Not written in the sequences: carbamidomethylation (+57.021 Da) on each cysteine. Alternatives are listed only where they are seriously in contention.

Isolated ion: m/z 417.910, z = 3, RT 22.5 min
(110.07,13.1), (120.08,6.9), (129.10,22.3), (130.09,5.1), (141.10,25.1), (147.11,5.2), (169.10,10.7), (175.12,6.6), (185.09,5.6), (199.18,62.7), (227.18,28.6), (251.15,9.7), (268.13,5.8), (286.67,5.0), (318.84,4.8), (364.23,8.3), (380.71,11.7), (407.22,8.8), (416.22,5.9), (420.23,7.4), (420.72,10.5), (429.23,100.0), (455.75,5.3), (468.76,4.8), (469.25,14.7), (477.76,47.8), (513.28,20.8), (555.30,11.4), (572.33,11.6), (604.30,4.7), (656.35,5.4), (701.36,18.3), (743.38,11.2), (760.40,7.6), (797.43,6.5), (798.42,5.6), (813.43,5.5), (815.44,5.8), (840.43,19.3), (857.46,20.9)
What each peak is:
- 175.12: y1 +R
- 572.33: y5
- 286.67: y5(2+)
- 760.40: y7 +ST
- 380.71: y7(2+)
- 857.46: y8 +P
- 429.23: y8(2+)
- 477.76: y9(2+) +P
- 318.84: y9(3+)
- 513.28: y10(2+) +A
- 227.18: b2 +LL
- 555.30: y5-NH3
- 656.35: y6-NH3
- 743.38: y7-NH3
- 840.43: y8-NH3
- 420.23: y8-H2O(2+)
- 420.72: y8-NH3(2+)
- 468.76: y9-H2O(2+)
- 469.25: y9-NH3(2+)
- 199.18: a2
- 141.10: internal AP-CO
- 169.10: internal AP
- 185.09: internal PS
Possible sequences:
#1 LLAPPSTPSRGR (prob. 99%)
Modifications: none | Formula: C54H94N18O16 | Explained intensity: 76% | Precursor neutral mass: 1250.708 Da

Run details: The sample: run type: standard. The spectra were recorded with HCD fragmentation. These are synthetic peptides, not a digest.